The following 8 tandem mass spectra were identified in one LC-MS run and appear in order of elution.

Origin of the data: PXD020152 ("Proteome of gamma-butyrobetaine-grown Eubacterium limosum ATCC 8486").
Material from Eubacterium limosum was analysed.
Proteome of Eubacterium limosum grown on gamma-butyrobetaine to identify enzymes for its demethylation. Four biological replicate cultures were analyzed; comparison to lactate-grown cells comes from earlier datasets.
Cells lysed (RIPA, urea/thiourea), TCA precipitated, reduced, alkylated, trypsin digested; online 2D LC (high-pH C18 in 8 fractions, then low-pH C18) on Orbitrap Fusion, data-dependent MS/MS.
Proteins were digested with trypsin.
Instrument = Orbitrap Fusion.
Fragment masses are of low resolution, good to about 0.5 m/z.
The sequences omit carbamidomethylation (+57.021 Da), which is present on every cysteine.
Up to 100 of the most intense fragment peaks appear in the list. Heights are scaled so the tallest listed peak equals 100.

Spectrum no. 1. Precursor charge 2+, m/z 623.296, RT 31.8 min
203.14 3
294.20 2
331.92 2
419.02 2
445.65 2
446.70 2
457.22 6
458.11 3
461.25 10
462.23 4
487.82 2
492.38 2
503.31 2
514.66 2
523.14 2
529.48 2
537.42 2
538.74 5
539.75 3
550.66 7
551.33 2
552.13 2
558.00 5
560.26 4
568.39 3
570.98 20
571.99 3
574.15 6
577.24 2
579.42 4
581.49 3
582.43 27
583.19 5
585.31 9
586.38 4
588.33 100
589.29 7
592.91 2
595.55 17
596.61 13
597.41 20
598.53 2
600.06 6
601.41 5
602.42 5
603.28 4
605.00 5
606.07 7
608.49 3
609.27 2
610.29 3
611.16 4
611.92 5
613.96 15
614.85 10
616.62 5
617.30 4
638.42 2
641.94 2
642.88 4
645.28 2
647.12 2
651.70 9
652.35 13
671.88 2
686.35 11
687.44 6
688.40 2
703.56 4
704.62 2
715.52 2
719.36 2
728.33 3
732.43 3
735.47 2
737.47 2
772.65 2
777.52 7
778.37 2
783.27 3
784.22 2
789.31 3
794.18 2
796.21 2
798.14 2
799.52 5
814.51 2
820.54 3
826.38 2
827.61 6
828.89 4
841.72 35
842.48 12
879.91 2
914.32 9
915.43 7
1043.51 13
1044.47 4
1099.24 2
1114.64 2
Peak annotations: y2 = 294.20, y3 = 457.22, y4 = 585.31, y5 = 686.35, y6 = 799.52, y7 = 914.32, y8 = 1043.51, y9 = 1114.64, b2 = 203.14, b5 = 560.26, b7 = 789.31, y4+i = 586.38, y5+i = 687.44, y7+i = 915.43, y8+i = 1044.47
Possible identities:
1. MAEDLTQYFK | probable, 90%

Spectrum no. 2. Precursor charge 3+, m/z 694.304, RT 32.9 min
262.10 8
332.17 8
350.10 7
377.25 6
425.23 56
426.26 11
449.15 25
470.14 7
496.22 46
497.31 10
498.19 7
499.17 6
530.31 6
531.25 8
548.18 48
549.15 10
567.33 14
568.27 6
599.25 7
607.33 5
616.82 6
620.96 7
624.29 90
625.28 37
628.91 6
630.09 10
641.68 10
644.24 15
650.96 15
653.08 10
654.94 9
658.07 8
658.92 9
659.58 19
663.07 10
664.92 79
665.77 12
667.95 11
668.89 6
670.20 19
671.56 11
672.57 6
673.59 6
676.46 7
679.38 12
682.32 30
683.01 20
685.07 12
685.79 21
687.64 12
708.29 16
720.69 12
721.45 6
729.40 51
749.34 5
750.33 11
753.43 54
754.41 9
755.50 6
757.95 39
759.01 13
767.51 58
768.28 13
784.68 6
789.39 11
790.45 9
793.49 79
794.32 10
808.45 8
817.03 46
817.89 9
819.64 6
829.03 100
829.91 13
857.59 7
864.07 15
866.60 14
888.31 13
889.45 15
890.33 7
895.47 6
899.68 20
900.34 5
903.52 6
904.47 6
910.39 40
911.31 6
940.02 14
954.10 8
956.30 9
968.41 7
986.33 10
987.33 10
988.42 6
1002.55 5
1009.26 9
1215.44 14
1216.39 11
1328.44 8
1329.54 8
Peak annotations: y2 = 262.10, y3 = 425.23, y4 = 496.22, y5 = 567.33, y6 = 624.29, y7 = 753.43, y7(2+) = 377.25, y11(2+) = 630.09, y13(2+) = 767.51, y14(2+) = 817.03, y15(2+) = 866.60, y16(2+) = 940.02, b3 = 350.10, b4 = 449.15, b6 = 708.29, b8 = 986.33, b10 = 1215.44, b11 = 1328.44, b11(2+) = 664.92, b12(2+) = 729.40, b13(2+) = 757.95, b14(2+) = 793.49, b15(2+) = 829.03, b16(2+) = 910.39, b17(2+) = 954.10, y6-NH3 = 607.33, b3-H2O = 332.17, b5-H2O = 530.31, b8-H2O = 968.41, b10-H2O(2+) = 599.25, b5 or y10(2+) = 548.18, y3+i = 426.26, y4+i = 497.31, y5+i = 568.27, y6+i = 625.28, y7+i = 754.41, b10+i = 1216.39, b11+i = 1329.54
Possible identities:
1. DSFVVCDYDNLEGAAYSR | confident, 99%

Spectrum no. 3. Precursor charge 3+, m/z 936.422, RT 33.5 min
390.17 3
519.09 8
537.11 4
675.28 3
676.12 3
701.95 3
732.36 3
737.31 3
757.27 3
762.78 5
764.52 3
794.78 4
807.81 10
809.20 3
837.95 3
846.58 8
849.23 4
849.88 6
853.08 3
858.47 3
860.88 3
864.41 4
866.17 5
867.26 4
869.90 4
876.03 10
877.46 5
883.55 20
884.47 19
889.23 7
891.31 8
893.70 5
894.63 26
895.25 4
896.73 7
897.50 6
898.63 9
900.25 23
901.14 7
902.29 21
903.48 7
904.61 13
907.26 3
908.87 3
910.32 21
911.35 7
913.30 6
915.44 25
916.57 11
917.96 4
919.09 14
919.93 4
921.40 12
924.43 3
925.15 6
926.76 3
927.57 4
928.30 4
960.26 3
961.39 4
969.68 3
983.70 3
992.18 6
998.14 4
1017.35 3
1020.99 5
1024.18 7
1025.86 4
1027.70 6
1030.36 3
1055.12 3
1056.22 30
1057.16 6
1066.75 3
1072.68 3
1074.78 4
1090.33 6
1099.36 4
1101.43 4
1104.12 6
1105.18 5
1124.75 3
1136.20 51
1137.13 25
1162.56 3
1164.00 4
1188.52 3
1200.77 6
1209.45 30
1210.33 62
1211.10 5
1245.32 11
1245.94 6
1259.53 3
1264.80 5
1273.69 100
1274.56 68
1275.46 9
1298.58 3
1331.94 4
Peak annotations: y6 = 675.28, y14(2+) = 807.81, y16(2+) = 900.25, y20(2+) = 1056.22, y21(2+) = 1136.20, y23(2+) = 1245.32, b18-H2O(2+) = 915.44, a9 = 910.32, b23(2+) or y22(2+) = 1209.45, y24(2+) or b24(2+) = 1273.69
Possible identities:
1. TCGAFCGALAALSAM[+15.9949]YGEERPSTQDK | confident, 99%

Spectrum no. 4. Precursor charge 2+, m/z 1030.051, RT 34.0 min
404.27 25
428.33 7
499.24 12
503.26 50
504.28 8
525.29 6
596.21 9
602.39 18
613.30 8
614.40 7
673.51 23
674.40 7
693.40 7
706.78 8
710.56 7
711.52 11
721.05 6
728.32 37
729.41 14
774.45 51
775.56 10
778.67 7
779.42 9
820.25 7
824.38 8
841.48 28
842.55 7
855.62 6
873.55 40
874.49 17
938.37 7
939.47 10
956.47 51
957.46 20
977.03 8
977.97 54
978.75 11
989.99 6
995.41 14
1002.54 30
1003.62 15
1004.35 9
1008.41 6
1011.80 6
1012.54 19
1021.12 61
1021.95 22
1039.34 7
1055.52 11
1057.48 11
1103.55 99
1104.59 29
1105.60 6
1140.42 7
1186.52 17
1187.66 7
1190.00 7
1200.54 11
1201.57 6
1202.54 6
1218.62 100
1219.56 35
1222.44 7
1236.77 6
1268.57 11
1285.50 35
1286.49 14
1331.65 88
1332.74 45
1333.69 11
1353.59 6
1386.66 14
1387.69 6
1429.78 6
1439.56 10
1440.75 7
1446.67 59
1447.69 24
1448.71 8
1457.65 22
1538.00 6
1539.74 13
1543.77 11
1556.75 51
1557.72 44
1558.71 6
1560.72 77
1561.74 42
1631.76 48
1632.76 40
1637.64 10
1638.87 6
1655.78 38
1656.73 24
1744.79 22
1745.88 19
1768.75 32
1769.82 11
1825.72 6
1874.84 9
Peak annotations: y4 = 404.27, y5 = 503.26, y6 = 602.39, y7 = 673.51, y8 = 774.45, y9 = 873.55, y10 = 1002.54, y11 = 1103.55, y12 = 1218.62, y13 = 1331.65, y14 = 1446.67, y15 = 1560.72, y16 = 1631.76, y17 = 1744.79, b4 = 428.33, b5 = 499.24, b6 = 613.30, b7 = 728.32, b8 = 841.48, b9 = 956.47, b10 = 1057.48, b11 = 1186.52, b12 = 1285.50, b13 = 1386.66, b14 = 1457.65, b15 = 1556.75, b16 = 1655.78, b17 = 1768.75, y12-H2O = 1200.54, y15-NH3 = 1543.77, b6-NH3 = 596.21, b8-NH3 = 824.38, b9-H2O = 938.37, b9-NH3 = 939.47, b10-H2O = 1039.34, b12-NH3 = 1268.57, b14-H2O = 1439.56, b15-NH3 = 1539.74, precursor-H2O(2+) = 1021.12, y5+i = 504.28, y7+i = 674.40, b7+i = 729.41, y8+i = 775.56, b8+i = 842.55, y9+i = 874.49, b9+i = 957.46, y10+i = 1003.62, y11+i = 1104.59, b11+i = 1187.66, y12+i = 1219.56, b12+i = 1286.49, y13+i = 1332.74, b13+i = 1387.69, y14+i = 1447.69, b15+i = 1557.72, y15+i = 1561.74, y16+i = 1632.76, b16+i = 1656.73, y17+i = 1745.88, b17+i = 1769.82
Possible identities:
1. GKELANDLDTEVTAVVLGSK | confident, 99%

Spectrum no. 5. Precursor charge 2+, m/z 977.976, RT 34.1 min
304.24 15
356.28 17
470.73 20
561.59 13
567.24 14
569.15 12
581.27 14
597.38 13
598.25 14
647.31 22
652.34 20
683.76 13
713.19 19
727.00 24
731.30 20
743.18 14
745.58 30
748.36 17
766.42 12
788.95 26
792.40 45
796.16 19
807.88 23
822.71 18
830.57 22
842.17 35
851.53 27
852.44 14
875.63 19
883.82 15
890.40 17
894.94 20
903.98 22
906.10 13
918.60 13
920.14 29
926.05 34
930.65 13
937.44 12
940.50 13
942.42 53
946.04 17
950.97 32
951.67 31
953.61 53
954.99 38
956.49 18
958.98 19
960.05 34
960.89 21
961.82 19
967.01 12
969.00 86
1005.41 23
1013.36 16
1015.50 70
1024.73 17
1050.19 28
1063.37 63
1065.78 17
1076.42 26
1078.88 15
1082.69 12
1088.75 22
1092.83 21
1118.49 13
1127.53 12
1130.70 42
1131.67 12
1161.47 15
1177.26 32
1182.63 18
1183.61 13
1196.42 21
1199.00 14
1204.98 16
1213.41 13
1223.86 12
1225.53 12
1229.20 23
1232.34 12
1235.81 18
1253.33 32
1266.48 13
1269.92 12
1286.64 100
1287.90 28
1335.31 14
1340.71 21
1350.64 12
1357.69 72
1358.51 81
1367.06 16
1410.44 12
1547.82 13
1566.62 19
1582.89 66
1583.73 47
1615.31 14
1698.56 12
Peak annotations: y9 = 1015.50, y10 = 1130.70, y12 = 1286.64, y13 = 1357.69, y15 = 1582.89, y15(2+) = 792.40, b5 = 598.25, b9 = 940.50, b12 = 1253.33, b15 = 1566.62, y13-NH3 = 1340.71, b5-NH3 = 581.27, b6-NH3 = 652.34, precursor-H2O(2+) = 969.00, y10+i = 1131.67, y15+i = 1583.73
Possible identities:
1. CPDPQAGVDAELLAEELK | confident, 99%

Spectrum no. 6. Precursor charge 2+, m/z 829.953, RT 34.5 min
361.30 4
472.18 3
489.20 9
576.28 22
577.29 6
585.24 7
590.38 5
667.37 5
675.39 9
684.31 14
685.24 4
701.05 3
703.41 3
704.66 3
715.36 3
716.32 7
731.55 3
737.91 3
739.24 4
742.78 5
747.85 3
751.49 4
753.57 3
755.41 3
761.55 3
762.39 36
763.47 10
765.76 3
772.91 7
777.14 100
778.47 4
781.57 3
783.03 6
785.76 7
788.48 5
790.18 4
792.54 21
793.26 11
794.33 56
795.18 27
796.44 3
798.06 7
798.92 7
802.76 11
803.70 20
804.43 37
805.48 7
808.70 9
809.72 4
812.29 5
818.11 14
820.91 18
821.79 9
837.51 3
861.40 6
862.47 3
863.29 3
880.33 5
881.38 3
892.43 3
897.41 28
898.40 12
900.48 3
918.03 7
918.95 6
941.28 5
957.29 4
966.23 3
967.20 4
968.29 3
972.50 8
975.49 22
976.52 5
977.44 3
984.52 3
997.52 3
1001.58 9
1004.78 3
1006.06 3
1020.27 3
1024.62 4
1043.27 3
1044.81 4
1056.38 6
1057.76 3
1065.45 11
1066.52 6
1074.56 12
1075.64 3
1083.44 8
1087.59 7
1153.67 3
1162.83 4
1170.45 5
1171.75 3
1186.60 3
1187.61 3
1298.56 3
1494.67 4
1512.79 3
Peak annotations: y3 = 361.30, y4 = 489.20, y5 = 576.28, y6 = 675.39, y7 = 762.39, y8 = 861.40, y9 = 975.49, y10 = 1074.56, b4 = 472.18, b5 = 585.24, b6 = 684.31, b8 = 897.41, b9 = 984.52, b10 = 1083.44, b12 = 1298.56, b14 = 1512.79, b6-NH3 = 667.37, b8-NH3 = 880.33, b10-H2O = 1065.45, b14-H2O = 1494.67, precursor-H2O(2+) = 820.91, y5+i = 577.29, b6+i = 685.24, y7+i = 763.47, y8+i = 862.47, b8-NH3+i = 881.38, b8+i = 898.40, y9+i = 976.52, y10+i = 1075.64
Possible identities:
1. DINELVNVSVSQTLK | confident, 99%

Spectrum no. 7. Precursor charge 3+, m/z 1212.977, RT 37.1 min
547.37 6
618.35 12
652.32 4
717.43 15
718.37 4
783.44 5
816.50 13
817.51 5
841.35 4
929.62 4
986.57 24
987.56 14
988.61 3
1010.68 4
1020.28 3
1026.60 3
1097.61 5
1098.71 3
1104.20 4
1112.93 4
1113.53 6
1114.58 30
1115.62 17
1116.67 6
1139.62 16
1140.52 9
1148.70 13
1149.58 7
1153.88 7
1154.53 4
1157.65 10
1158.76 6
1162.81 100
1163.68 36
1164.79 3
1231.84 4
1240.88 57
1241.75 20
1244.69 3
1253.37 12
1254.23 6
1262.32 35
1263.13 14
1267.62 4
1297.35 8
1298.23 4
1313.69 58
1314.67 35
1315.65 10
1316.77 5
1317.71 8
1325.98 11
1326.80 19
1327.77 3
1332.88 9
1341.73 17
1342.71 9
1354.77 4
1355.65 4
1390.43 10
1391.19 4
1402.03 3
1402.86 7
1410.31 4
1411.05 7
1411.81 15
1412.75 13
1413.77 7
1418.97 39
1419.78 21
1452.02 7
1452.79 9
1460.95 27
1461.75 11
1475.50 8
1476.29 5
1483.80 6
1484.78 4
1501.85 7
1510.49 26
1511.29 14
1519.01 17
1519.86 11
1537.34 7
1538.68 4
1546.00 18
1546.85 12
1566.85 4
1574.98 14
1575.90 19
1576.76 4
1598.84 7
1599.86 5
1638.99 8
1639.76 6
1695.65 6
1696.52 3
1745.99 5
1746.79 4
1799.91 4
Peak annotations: y5 = 547.37, y6 = 618.35, y7 = 717.43, y8 = 816.50, y9 = 929.62, y10 = 986.57, y13 = 1341.73, y14 = 1412.75, y15 = 1483.80, y16 = 1598.84, y24(2+) = 1162.81, y25(2+) = 1240.88, y26(2+) = 1297.35, y27(2+) = 1332.88, y28(2+) = 1390.43, y29(2+) = 1418.97, y30(2+) = 1475.50, y31(2+) = 1519.01, b12 = 1157.65, b13 = 1313.69, b24(2+) = 1148.70, b26(2+) = 1262.32, b27(2+) = 1325.98, b28(2+) = 1354.77, b30(2+) = 1460.95, b31(2+) = 1510.49, b32(2+) = 1546.00, b34(2+) = 1638.99, b36(2+) = 1745.99, y11-NH3 = 1097.61, b8-H2O = 783.44, b26-H2O(2+) = 1253.37, y11 or y23(2+) = 1114.58, b12-H2O or b24-H2O(2+) = 1139.62, y7+i = 718.37, y8+i = 817.51, y10+i = 987.56, y11-NH3+i = 1098.71, b12+i = 1158.76, b13+i = 1314.67, y13+i = 1342.71, y14+i = 1413.77, y15+i = 1484.78, y16+i = 1599.86
Possible identities:
1. ATDTVLSIGDAIRPGANADSLDAAQVQGLVVAGELTK | confident, 99%

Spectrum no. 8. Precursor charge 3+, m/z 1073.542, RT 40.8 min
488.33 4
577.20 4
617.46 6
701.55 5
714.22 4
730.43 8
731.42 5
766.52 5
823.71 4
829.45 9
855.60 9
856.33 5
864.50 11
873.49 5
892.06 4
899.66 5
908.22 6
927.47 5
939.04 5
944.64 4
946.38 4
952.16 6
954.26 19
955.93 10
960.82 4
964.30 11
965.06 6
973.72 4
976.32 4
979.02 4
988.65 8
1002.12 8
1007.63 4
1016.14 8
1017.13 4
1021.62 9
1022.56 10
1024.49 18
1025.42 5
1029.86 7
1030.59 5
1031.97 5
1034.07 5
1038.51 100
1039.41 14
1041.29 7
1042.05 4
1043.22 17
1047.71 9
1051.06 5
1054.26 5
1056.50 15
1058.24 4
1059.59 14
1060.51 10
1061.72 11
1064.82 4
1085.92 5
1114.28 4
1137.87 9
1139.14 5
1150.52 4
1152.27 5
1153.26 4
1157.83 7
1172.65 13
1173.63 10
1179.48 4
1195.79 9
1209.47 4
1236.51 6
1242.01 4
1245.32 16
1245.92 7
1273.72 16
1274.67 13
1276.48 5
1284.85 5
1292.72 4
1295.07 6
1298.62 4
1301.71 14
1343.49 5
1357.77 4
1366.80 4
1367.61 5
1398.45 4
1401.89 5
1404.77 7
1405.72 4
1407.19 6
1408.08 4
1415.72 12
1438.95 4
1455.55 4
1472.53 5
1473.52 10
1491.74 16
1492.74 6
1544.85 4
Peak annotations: y4 = 488.33, y5 = 617.46, y6 = 730.43, y8 = 944.64, y9 = 1059.59, y10 = 1172.65, y11 = 1273.72, y12 = 1404.77, y13 = 1491.74, b8 = 864.50, b11 = 1179.48, b21(2+) = 1137.87, b22(2+) = 1195.79, b23(2+) = 1245.32, b24(2+) = 1301.71, b26(2+) = 1415.72, b16-H2O(2+) = 855.60, a10 = 1022.56, y9+i = 1060.51, y10+i = 1173.63, y12+i = 1405.72, y13+i = 1492.74
Possible identities:
1. EVLAGHKEDAEIYNSASMTLDDVIEVITR | confident, 99%